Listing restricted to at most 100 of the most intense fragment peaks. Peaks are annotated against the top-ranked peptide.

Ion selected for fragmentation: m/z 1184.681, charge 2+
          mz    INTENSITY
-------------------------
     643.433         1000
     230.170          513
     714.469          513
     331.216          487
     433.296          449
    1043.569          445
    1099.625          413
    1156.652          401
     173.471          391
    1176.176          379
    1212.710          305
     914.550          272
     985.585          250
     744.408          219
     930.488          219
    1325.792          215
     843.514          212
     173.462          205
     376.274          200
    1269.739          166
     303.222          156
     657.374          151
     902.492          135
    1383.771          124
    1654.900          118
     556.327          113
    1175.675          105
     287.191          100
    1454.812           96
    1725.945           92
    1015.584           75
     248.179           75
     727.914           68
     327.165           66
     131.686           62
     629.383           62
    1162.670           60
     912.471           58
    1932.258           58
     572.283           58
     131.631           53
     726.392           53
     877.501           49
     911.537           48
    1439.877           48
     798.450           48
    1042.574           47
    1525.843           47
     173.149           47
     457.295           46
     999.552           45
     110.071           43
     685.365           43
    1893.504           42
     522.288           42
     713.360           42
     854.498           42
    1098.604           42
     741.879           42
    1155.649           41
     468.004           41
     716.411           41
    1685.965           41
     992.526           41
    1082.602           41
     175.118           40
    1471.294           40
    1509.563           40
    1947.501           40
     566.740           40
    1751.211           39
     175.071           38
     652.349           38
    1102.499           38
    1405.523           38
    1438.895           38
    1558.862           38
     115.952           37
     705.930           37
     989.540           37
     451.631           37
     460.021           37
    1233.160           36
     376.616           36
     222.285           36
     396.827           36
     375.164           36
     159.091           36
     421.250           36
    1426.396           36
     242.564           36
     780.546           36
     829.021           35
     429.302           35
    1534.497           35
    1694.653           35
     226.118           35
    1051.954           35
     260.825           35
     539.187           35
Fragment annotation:
y1 +K(tmt) 376.274
y2 +G 433.296
y4 +PI 643.433
y5 +A 714.469
y6 +E 843.514
y7 +A 914.550
y8 +A 985.585
y9 +N 1099.625
y10 +L 1212.710
y11 +L 1325.792
b1 +(tmt)-T 331.216
b3 +PQ 556.327
b4 +T 657.374
b5 +S 744.408
b6 +W 930.488
b7 +L 1043.569
b8 +L 1156.652
b9 +L 1269.739
b10 +N 1383.771
b11 +A 1454.812
b12 +A 1525.843
b13 +E 1654.900
b14 +A 1725.945
y9-17 1082.602
b5-18 726.392
b6-18 912.471
a1 303.222
a4 629.383
a5 716.411
a6 902.492
precursor-18^2 1175.675
precursor-17^2 1176.176
int(PQ) 226.118
int(PQT) 327.165
int(TSW) 375.164
int(PQTSWL) 713.360
immonium W 159.091
intact tag 230.170
Putative IDs:
- (tmt)-TPQTSWLLLNAAEAPIGK(tmt) | 99%
Chemical formula: C103[13C]8H180N24[15N]2O30 | Calculated mass: 2367.3568 Da | Protein: Large ribosomal subunit protein uL11m (CTHT_0031410, G0S4L3) | Protein's organism: Chaetomium thermophilum | Neutral mass: 2367.347 Da

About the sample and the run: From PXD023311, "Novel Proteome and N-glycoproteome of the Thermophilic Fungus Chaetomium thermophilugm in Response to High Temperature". Species of origin: Thermochaetoides thermophila. Conditions of this sample: strain: CGMCC 3.17990; material: mycelium; medium: CCM medium; time: 3 days growth; temperature: 30, 50 and 55 °C mixed in one TMT set; fraction: 1. Enzymatic digestion was performed using trypsin. Fragmentation was carried out by HCD, with Q Exactive Plus as the instrument.